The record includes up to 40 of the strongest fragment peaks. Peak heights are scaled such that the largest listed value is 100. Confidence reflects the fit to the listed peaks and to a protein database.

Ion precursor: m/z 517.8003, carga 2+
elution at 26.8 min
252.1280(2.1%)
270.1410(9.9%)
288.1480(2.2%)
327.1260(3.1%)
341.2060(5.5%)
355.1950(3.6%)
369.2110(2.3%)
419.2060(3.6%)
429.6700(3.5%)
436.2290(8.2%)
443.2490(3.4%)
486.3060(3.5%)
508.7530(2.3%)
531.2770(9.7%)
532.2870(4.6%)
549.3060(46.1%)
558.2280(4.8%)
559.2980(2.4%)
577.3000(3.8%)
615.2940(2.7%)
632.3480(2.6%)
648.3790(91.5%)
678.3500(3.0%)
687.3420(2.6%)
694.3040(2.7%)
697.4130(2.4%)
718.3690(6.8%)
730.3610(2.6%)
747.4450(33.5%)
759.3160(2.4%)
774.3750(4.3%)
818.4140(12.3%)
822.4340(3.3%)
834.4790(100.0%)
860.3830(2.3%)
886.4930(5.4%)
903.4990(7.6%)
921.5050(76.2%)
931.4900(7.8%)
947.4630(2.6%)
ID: ISSVVIFNR (confidence 99%)
Mods: none | Elemental formula: C47H79N13O13 | Calculated monoisotopic mass: 1033.5920 Da | Precursor mass error: -5.8 ppm | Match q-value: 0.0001 | Source protein: Clp R domain-containing protein (PDIGIT_LOCUS9570, A0A9W4XPY2) | Residues: 785-793 | Taxon: Periconia digitata | Observed mass: 1033.586 Da
Fragment annotation:
- b3-H2O, 270.1410
- b3, 288.1480
- b4-H2O, 369.2110
- y3-NH3, 419.2060
- y3, 436.2290
- y4-NH3, 532.2870
- y4, 549.3060
- y5, 648.3790
- y6, 747.4450
- y7, 834.4790
- y8-H2O, 903.4990
- y8, 921.5050

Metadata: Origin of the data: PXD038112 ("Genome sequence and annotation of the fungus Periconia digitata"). Source species: Periconia digitata. enzyme=trypsin. Acquired on timsTOF Pro.